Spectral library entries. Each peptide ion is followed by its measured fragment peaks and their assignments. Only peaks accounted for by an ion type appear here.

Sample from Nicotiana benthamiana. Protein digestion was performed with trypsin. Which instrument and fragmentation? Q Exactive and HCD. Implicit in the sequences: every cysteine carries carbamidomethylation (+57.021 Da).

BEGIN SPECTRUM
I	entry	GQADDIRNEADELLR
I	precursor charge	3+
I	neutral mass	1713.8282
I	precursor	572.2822
169.061 [23](b2-NH3) 175.119 [23](y1) 186.087 [29](b2) 215.138 [26](internal EL-CO) 243.133 [15](internal EL)
257.124 [5](b3) 288.202 [5](y2) 358.160 [7](internal DEL) 401.286 [7](y3) 530.330 [10](y4)
558.296 [6](y9 2+) 614.834 [54](y10 2+) 645.359 [10](y5) 672.347 [20](y11 2+) 716.394 [11](y6)
729.861 [23](y12 2+) 756.872 [6](y13-NH3 2+) 765.380 [100](y13 2+) 820.895 [10](y14-NH3 2+)
END SPECTRUM
Confidence in the match: 99%

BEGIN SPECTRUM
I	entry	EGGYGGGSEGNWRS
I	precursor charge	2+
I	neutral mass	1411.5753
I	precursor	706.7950
169.060 [8](b2-H2O) 187.070 [4](b2) 193.096 [14](internal GY-CO) 221.091 [6](internal GY) 226.081 [3](b3-H2O)
244.092 [16](b3) 262.150 [10](y2) 278.113 [3](internal GGY) 389.145 [9](b4-H2O) 446.164 [11](b5-H2O)
448.231 [9](y3) 503.188 [7](b6-H2O) 503.719 [2](y10 2+) 560.213 [4](b7-H2O) 585.248 [4](y11 2+)
604.757 [3](y12-H2O 2+) 619.293 [28](y5) 730.324 [2](y6-H2O) 748.332 [15](y6) 835.365 [15](y7)
875.365 [3](y8-NH3) 892.389 [26](y8) 949.409 [48](y9) 988.427 [4](y10-H2O) 989.402 [5](y10-NH3)
1006.430 [100](y10) 1169.493 [5](y11) 1226.524 [3](y12)
END SPECTRUM
Confidence in the match: 99%